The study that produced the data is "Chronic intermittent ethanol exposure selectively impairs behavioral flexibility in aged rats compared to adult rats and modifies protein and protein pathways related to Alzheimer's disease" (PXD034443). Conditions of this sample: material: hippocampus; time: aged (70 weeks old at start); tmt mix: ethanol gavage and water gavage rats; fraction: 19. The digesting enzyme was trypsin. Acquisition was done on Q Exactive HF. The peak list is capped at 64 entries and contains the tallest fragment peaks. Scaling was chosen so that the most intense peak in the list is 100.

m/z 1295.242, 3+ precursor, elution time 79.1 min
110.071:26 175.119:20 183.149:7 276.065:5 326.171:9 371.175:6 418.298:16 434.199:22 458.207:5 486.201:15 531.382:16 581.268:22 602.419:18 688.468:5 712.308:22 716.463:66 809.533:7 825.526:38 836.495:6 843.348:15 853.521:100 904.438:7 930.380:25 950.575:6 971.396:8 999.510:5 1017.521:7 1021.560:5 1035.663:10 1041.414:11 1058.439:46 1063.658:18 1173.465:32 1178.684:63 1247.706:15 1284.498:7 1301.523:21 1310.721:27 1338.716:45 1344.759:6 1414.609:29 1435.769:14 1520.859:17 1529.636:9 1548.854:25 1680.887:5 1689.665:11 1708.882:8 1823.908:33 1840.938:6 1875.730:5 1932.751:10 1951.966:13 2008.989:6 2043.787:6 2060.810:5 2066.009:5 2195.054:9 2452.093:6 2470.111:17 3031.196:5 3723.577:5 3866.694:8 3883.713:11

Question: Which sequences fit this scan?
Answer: [+304.2071]-LLANHPLDC[+57.0215]PIC[+57.0215]DQGGEC[+57.0215]DLQDQSMMFGSDR
Estimated confidence: high

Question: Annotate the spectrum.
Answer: y1 (175.12), y4 (434.20), y5 (581.27), y6 (712.31), y7 (843.35), y8 (930.38), y9 (1058.44), y10 (1173.47), y11 (1301.52), y12 (1414.61), y13 (1529.64), y14 (1689.67), y16 (1875.73), y17 (1932.75), y18 (2060.81), y26 (3031.20), b1 (418.30), b2 (531.38), b3 (602.42), b4 (716.46), b5 (853.52), b6 (950.58), b7 (1063.66), b8 (1178.68), b9 (1338.72), b10 (1435.77), b11 (1548.85), b12 (1708.88), b13 (1823.91), b14 (1951.97), b15 (2008.99), b16 (2066.01), b17 (2195.05), b19 (2470.11), y9-NH3 (1041.41), y11-NH3 (1284.50), y18-NH3 (2043.79), b5-NH3 (836.50), b19-H2O (2452.09), a4 (688.47), a5 (825.53), a7 (1035.66), a9 (1310.72), a11 (1520.86), a12 (1680.89), precursor (3883.71), internal DC[+57.0215] (276.07), internal PLD (326.17), internal C[+57.0215]PI (371.18), internal PLDC[+57.0215] (486.20), imm H (110.07)